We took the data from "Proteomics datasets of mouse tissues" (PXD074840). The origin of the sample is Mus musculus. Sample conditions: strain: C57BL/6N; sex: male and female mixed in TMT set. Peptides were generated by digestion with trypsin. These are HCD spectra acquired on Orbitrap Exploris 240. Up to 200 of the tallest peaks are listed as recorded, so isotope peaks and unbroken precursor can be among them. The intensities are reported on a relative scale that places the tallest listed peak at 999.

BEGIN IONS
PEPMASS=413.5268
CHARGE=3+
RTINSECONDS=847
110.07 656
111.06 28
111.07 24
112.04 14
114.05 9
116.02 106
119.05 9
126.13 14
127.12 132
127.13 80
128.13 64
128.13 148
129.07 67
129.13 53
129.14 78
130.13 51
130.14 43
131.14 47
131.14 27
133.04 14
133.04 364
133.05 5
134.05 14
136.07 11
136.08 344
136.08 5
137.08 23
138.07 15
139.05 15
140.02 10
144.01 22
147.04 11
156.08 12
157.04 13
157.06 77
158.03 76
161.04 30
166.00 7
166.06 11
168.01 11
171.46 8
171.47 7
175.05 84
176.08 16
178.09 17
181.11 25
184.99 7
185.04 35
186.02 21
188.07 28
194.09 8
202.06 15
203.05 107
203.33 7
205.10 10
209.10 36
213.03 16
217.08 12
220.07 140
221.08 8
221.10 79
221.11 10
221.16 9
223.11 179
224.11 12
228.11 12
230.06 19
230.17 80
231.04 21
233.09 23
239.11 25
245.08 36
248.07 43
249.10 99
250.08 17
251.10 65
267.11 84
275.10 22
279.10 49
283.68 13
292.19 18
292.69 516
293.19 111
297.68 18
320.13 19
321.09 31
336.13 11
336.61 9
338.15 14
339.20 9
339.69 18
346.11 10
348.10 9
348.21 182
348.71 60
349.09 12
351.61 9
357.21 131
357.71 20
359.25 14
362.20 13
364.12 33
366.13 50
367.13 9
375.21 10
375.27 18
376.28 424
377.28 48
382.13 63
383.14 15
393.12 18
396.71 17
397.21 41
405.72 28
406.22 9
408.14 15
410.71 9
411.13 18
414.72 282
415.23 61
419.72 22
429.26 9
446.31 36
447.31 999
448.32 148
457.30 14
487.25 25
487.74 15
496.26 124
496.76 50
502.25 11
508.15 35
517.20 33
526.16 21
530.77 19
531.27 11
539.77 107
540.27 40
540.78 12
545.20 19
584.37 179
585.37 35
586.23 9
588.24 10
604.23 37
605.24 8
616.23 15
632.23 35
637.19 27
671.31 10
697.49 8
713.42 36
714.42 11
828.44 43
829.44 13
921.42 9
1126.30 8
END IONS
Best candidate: C(cam)SYDEHAK(tmt)
Posterior probability: 0.99
Runners-up: none in contention
Mods: carbamidomethylation on C1 and a TMT 6/10/11-plex tag on K8
Theoretical neutral mass: 1237.5600 Da
Error: -1.2 ppm
Matched intensity: 77%
Cleavages seen: 7 of 7
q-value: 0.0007
From protein: Albumin (Alb, P07724)
Species: Mus musculus
Precursor neutral mass: 1237.559 Da
Residues whose order the peaks leave open: none
Annotation: y1 at 376.28; y2 at 447.31; y3 at 584.37; y3²⁺ at 292.69; y4 at 713.42; y4²⁺ at 357.21; y5 at 828.44; y6²⁺ at 496.26; y7²⁺ at 539.77; b2 at 248.07; b3 at 411.13; b4 at 526.16; y1-NH3 at 359.25; y4-H2O²⁺ at 348.21; y5-H2O²⁺ at 405.72; y6-H2O²⁺ at 487.25; y6-NH3²⁺ at 487.74; y7-H2O²⁺ at 530.77; b2-H2O at 230.06; b3-H2O at 393.12; b4-H2O at 508.15; b5-H2O at 637.19; a1 at 133.04; a2 at 220.07; internal-HA-CO at 181.11; internal-HA at 209.10; internal-DE-CO at 217.08; internal-SY-CO at 223.11; internal-SY-H2O at 233.09; internal-EH-CO at 239.11; internal-DE at 245.08; internal-EH-H2O at 249.10; internal-SY at 251.10; internal-EH at 267.11; internal-YD at 279.10; internal-EHA-H2O at 320.13; internal-EHA at 338.15; internal-DEH-H2O at 364.12; internal-SYD at 366.13; internal-DEH at 382.13; internal-YDE at 408.14; internal-YDEH at 545.20; imm. H at 110.07; imm. Y at 136.08; cleaved tag at 230.17; tag reporter at 126.13; tag reporter at 127.12; tag reporter at 127.13; tag reporter at 128.13; tag reporter at 128.13; tag reporter at 129.13; tag reporter at 129.14; tag reporter at 130.13; tag reporter at 130.14; tag reporter at 131.14; tag reporter at 131.14; imm. H+i at 111.07; a1+i at 134.05; imm. Y+i at 137.08; a2+i at 221.08; internal-SY-CO+i at 224.11; y3²⁺+i at 293.19; y4-H2O²⁺+i at 348.71; y4²⁺+i at 357.71; internal-SYD+i at 367.13; y1+i at 377.28; internal-DEH+i at 383.14; y5-H2O²⁺+i at 406.22; y2+i at 448.32; y6²⁺+i at 496.76; y7-H2O²⁺+i at 531.27; y7²⁺+i at 540.27; y7²⁺+2i at 540.78; y3+i at 585.37; y4+i at 714.42; y5+i at 829.44